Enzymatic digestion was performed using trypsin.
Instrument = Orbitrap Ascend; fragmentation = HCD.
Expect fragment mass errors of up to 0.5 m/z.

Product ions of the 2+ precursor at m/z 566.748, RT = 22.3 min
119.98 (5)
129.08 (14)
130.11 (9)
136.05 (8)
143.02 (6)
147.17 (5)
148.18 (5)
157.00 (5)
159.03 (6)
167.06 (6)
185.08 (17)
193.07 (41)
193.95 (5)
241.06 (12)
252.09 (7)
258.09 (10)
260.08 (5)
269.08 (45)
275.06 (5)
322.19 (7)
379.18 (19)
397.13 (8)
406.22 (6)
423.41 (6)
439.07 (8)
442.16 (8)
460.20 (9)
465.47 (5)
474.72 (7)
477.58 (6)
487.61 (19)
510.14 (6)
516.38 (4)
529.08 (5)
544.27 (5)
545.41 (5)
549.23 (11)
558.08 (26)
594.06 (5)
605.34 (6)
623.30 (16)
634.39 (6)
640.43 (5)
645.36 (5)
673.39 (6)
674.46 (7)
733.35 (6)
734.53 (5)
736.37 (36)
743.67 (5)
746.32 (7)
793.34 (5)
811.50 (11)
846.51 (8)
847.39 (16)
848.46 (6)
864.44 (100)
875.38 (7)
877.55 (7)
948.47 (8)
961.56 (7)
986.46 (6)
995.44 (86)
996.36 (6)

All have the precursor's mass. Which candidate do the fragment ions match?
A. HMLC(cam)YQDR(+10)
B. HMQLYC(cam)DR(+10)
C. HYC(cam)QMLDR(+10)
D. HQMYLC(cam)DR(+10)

B: HMQLYC(cam)DR(+10). Number of matched b and y ions: 6 for A, 12 for B, 5 for C and 8 for D.

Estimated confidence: firm
Fragment annotation: 136.05 imm Y; 167.06 y1-H2O; 185.08 y1; 241.06 a2; 269.08 b2; 379.18 b3-H2O; 397.13 b3; 442.16 y3-H2O; 460.20 y3; 510.14 b4; 558.08 prec-H2O^2; 605.34 y4-H2O; 623.30 y4; 645.36 a5; 673.39 b5; 736.37 y5; 847.39 y6-NH3; 848.46 y6-NH3 M+1; 864.44 y6; 948.47 b7; 995.44 y7; 996.36 y7 M+1